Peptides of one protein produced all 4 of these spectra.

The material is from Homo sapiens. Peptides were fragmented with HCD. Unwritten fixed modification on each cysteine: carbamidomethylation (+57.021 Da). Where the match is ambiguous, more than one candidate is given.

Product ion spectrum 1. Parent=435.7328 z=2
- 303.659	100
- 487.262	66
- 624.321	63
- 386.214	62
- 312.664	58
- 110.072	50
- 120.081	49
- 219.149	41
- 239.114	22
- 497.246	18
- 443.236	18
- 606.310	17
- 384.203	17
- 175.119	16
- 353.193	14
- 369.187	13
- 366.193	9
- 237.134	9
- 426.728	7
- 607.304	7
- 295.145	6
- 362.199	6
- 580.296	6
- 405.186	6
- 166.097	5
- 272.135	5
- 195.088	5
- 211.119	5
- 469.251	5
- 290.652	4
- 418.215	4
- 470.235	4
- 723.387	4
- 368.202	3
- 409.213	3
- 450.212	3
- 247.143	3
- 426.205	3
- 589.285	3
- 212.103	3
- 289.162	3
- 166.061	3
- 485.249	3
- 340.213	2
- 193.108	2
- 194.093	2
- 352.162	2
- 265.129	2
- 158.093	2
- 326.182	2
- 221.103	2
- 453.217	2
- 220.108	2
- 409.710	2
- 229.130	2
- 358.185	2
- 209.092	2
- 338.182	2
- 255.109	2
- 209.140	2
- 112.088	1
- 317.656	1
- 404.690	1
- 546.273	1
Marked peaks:
y5-H2O²⁺	303.659
y4	487.262
y5	624.321
y3	386.214
y5²⁺	312.664
imm(H)	110.072
imm(F)	120.081
a2	219.149
internal-HT	239.114
y5-H2O	606.310
b3	384.203
y1	175.119
y6-H2O²⁺	353.193
y3-NH3	369.187
b3-H2O	366.193
internal-VH	237.134
p-H2O²⁺	426.728
y6²⁺	362.199
y2-NH3	272.135
internal-HT-CO	211.119
y4-H2O	469.251
y4-NH3	470.235
y6	723.387
y3-H2O	368.202
internal-HTPN	450.212
b2	247.143
internal-PN	212.103
y2	289.162
b4	485.249
y1-NH3	158.093
internal-HT-H2O	221.103
internal-VHT	338.182
internal-VH-CO	209.140
imm(R-NH3)	112.088
Best hit: FVHTPNR 99%

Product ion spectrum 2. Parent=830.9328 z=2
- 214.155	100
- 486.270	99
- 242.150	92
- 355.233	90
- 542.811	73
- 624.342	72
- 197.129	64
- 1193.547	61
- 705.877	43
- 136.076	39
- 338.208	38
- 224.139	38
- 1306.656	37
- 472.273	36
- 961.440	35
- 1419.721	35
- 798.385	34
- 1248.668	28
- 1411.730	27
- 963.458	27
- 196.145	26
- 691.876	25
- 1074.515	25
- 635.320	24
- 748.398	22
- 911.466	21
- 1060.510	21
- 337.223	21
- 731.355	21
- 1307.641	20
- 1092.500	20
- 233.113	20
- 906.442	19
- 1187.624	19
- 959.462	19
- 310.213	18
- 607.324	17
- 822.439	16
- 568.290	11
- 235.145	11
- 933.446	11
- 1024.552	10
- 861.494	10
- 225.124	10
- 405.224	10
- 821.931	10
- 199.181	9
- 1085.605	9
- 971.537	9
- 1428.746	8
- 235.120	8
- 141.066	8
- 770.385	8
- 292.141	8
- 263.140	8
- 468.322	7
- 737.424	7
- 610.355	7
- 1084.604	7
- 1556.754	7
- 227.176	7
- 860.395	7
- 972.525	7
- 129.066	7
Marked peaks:
a2	214.155
b9-H2O²⁺	486.270
b2	242.150
b3	355.233
b10-H2O²⁺	542.811
b11-H2O²⁺	624.342
y10	1193.547
b12-H2O²⁺	705.877
imm(Y)	136.076
b3-NH3	338.208
b2-H2O	224.139
y12	1419.721
b11-NH3	1248.668
b12-NH3	1411.730
y8	963.458
b3-H2O	337.223
y9	1092.500
y2	233.113
y7	906.442
p-H2O²⁺ 13C	822.439
internal-YV-CO	235.145
b2-NH3	225.124
internal-GPHL	405.224
p-H2O²⁺	821.931
internal-LL-CO	199.181
b10-NH3	1085.605
b9-H2O	971.537
b12	1428.746
internal-PH	235.120
internal-GPH	292.141
internal-YV	263.140
b4	468.322
b7-H2O	737.424
b10-H2O	1084.604
internal-LL	227.176
b9-NH3	972.525
Best hit: QLLLTEGPHLYYVD 99%

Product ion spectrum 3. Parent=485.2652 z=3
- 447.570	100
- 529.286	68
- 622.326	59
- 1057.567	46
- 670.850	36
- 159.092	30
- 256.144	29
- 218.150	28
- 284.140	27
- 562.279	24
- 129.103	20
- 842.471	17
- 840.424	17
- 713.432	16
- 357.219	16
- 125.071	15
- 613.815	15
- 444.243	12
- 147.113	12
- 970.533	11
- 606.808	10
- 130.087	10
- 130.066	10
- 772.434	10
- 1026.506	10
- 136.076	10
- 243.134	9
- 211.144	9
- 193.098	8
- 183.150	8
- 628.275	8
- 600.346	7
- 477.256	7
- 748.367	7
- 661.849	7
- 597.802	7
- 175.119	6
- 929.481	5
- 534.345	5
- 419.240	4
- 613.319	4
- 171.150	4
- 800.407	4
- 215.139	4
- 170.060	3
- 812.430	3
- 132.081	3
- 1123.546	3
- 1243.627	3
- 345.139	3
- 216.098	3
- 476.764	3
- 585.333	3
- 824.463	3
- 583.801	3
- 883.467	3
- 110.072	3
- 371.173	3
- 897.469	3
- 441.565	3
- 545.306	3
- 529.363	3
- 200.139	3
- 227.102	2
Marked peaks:
y11³⁺	447.570
y9²⁺	529.286
y10²⁺	622.326
y9	1057.567
y11²⁺	670.850
imm(W)	159.092
internal-PW-CO	256.144
y2	218.150
internal-PW	284.140
y1-H2O	129.103
y7	842.471
y6	713.432
y6²⁺	357.219
y10-NH3²⁺	613.815
y4	444.243
y1	147.113
y8	970.533
y1-NH3	130.087
internal-EL	243.134
b2	211.144
a2	183.150
internal-PWSQE	628.275
y5	600.346
y8-NH3²⁺	477.256
y11-H2O²⁺	661.849
y10-H2O²⁺	613.319
internal-EL-CO	215.139
internal-SQE	345.139
internal-SQ	216.098
y8-H2O²⁺	476.764
y7-H2O	824.463
internal-PWS	371.173
y2-H2O	200.139
internal-PE	227.102
Best hit: IPWSQELRPEAK 99%

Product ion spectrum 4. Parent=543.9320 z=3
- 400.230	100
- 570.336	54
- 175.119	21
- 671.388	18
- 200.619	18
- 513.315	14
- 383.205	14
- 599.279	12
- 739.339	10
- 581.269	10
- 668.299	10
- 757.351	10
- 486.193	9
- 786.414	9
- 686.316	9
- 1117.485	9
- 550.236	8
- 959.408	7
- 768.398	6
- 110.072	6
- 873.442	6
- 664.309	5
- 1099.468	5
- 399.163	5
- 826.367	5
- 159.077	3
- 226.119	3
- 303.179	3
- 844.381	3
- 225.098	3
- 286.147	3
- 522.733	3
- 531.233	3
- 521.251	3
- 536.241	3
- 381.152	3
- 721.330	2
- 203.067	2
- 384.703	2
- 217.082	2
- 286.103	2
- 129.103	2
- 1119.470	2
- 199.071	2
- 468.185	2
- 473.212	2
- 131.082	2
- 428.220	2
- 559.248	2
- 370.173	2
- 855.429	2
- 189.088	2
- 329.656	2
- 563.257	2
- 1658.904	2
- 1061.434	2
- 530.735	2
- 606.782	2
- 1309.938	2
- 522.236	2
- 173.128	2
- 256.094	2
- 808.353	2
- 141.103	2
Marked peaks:
y3	400.230
y5	570.336
y1	175.119
y6	671.388
y3²⁺	200.619
y4	513.315
y3-NH3	383.205
b6	599.279
b8-H2O	739.339
b6-H2O	581.269
b7-H2O	668.299
b8	757.351
b5	486.193
y7	786.414
b7	686.316
b12	1117.485
b12-H2O²⁺	550.236
b10	959.408
y7-H2O	768.398
imm(H)	110.072
y8	873.442
b14²⁺	664.309
b12-H2O	1099.468
b4	399.163
b9-H2O	826.367
internal-SA	159.077
internal-PQ	226.119
y2	303.179
b9	844.381
internal-SH	225.098
y2-NH3	286.147
b4-H2O	381.152
internal-SD	203.067
y7-H2O²⁺	384.703
internal-DT	217.082
internal-DT-H2O	199.071
b5-H2O	468.185
internal-SA-CO	131.082
y8-H2O²⁺	428.220
b12²⁺	559.248
b8-H2O²⁺	370.173
y8-H2O	855.429
internal-DT-CO	189.088
b11²⁺	530.735
b13-H2O²⁺	606.782
Best hit: SSSHSLSASDTGLPQR 99%

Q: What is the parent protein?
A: 3-phosphoinositide-dependent protein kinase 1 (PDPK1, O15530).

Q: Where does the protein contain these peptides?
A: SSSHSLSASDTGLPQR (392-407), QLLLTEGPHLYYVD (475-488), IPWSQELRPEAK (498-509), FVHTPNR (515-521).

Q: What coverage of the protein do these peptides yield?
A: That is 49 of 556 residues, so 9%.